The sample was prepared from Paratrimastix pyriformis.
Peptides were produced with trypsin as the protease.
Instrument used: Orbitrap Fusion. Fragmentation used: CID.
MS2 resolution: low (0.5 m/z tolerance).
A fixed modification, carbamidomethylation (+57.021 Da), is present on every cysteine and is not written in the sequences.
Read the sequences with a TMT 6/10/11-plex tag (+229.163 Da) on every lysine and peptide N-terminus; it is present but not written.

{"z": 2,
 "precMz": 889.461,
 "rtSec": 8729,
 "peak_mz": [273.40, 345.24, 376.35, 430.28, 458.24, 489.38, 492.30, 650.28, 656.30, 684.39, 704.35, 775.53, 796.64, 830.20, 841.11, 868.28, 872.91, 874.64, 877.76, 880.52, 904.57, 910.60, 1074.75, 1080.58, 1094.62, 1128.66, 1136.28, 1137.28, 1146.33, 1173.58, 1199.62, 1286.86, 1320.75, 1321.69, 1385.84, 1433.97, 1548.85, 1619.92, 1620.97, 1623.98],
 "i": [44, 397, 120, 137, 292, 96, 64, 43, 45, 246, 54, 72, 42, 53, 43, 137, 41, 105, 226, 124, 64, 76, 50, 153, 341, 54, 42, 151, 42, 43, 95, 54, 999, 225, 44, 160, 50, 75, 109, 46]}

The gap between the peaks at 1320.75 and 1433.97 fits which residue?
Here the gap is 113.22, a match for leucine or isoleucine (L/I) with its residue mass of 113.08.

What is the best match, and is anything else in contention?
DIPEPEFAAWFAR (0.99)

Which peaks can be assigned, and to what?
{"345.24": "b1", "376.35": "y3-NH3", "430.28": "a2", "458.24": "b2", "650.28": "y5", "656.30": "a4", "684.39": "b4", "704.35": "y6-NH3", "868.28": "y7", "880.52": "precursor-H2O^2", "910.60": "b6", "1094.62": "y9", "1128.66": "b8", "1199.62": "b9", "1320.75": "y11", "1321.69": "y11 isotope", "1385.84": "b10", "1433.97": "y12"}

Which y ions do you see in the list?
y5, y7, y9, y11 and y12.

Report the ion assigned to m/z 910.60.
The ion b6 accounts for m/z 910.60: the first 6 residues (DIPEPE), charge 1+.